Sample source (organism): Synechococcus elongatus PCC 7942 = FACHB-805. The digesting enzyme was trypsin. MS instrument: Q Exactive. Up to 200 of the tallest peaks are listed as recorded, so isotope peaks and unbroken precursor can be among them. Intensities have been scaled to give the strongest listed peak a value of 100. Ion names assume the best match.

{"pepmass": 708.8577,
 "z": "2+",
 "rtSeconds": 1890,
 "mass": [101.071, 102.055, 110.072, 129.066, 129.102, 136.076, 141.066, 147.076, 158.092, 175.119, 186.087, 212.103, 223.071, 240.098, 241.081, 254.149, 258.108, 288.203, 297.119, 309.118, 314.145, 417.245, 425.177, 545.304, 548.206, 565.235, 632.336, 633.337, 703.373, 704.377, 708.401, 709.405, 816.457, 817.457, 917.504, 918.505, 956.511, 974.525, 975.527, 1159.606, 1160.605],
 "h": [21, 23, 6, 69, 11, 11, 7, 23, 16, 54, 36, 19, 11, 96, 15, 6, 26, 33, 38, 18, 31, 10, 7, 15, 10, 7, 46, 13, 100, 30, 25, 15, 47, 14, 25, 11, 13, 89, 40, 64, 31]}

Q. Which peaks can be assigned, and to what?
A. 703.37 is y6; 240.10 is b2-18; 974.53 is y9; 1159.61 is y11; 175.12 is y1; 816.46 is y7; 632.34 is y5; 975.53 is y9 iso1; 297.12 is b3-18; 186.09 is internal-QG; 288.20 is y2; 1160.61 is y11 iso1; 314.15 is internal-QGQ; 704.38 is y6 iso1; 258.11 is b2; 917.50 is y8; 102.06 is a1; 101.07 is immonium Q; 158.09 is y1-17; 545.30 is y4; 241.08 is b2-17; 817.46 is y7 iso1; 956.51 is y9-18; 633.34 is y5 iso1; 918.51 is y8 iso1; 417.25 is y3; 425.18 is b4-18

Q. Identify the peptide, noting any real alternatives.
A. EQGQGTIASQELR
Confidence: confident

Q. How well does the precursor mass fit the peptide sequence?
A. Theoretical m/z = 708.8575, thus error = +0.3 ppm.

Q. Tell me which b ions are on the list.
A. b2.